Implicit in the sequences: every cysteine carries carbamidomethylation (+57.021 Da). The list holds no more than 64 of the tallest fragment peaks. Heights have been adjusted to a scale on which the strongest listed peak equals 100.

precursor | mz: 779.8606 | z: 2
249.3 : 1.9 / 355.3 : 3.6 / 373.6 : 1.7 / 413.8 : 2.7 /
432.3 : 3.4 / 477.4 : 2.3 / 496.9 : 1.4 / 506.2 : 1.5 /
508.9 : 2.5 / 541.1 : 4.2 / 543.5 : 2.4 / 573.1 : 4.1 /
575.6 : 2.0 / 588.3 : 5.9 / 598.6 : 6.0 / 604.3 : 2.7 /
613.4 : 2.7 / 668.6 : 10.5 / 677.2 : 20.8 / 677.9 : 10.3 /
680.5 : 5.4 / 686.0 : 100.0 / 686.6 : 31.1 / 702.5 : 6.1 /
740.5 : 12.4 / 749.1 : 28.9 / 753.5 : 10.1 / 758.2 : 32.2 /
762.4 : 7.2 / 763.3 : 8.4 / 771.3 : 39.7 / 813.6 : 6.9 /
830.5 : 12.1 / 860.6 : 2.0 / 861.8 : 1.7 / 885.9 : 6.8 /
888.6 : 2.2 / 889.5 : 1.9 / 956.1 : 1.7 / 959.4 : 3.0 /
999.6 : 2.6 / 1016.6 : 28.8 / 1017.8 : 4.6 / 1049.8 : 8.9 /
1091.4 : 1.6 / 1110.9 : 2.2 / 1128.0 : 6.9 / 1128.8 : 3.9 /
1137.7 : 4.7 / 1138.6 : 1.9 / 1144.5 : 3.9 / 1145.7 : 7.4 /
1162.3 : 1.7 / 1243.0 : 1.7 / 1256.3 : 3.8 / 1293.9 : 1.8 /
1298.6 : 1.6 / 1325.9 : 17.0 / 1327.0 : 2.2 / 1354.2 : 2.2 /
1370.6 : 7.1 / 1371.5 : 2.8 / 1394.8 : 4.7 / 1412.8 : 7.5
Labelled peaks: 830.5 y6, 1016.6 y8 +GE, 508.9 y8^2, 1370.6 y11 +PQE, 686.0 y11^2, 543.5 b5, 1325.9 b11, 1412.8 b12 +S, 813.6 y6-17, 999.6 y8-17, 677.2 y11-18^2, 1144.5 b10-18, 1394.8 b12-18, 771.3 parent-18^2, 1017.8 y8 13C, 1327.0 b11 13C, 1371.5 y11 13C
Putative peptide: TSPQEGERYNYSK (prob. 99%)
Formula: C66H99N19O25
Calculated monoisotopic mass: 1557.7059 Da
Error: +0.4 ppm
Explained intensity: 49%
Backbone bonds with an ion: 5 of 12
Taxon: Homo sapiens

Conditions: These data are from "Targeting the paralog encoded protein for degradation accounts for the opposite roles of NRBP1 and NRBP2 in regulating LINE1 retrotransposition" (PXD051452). Source species: Homo sapiens. The proteins were cleaved with trypsin. Fragment masses are of low resolution, good to about 0.5 m/z.